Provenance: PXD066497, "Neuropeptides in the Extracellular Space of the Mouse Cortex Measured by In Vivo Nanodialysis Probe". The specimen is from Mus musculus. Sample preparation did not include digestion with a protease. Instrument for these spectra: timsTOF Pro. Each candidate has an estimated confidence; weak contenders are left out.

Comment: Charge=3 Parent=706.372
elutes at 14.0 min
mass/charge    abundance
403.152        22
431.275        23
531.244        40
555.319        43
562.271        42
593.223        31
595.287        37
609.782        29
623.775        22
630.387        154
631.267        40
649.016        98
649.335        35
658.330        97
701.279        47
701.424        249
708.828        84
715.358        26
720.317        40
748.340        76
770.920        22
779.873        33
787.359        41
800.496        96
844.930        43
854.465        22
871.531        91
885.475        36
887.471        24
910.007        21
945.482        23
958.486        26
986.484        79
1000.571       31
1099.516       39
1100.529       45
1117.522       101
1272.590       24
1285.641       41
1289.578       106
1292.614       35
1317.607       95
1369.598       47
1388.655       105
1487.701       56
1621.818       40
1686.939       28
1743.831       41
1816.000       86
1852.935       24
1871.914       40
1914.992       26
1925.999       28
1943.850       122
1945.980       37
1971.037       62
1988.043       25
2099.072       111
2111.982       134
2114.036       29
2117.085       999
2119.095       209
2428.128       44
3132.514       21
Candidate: GDEETVRKAMEAVAAQGKVK
Match confidence: confident
Alternative assignments: none in contention
Formula: C88H153N27O31S
Backbone bonds with an ion: 13 of 19
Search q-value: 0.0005
Protein match: Phosphoglycerate mutase 1 (Pgam1, Q9DBJ1)
Residues: 234-253
Protein's organism: Mus musculus
Neutral mass: 2116.094 Da
Order not fixed by the main ion series: G1-D2, T5-R7, K8-A9, Q16-G17, V19-K20
Labelled peaks:
mz,ion
630.39,y6
701.42,y7
800.50,y8
871.53,y9
1000.57,y10
1686.94,y16
1816.00,y17
649.02,y18^3
787.36,b7
986.48,b9
1117.52,b10
623.78,b11^2
1317.61,b12
708.83,b13^2
1487.70,b14
779.87,b15^2
1743.83,b17
1871.91,b18
1099.52,b10-H2O
958.49,a9
2117.09,p
1100.53,b10-H2O+i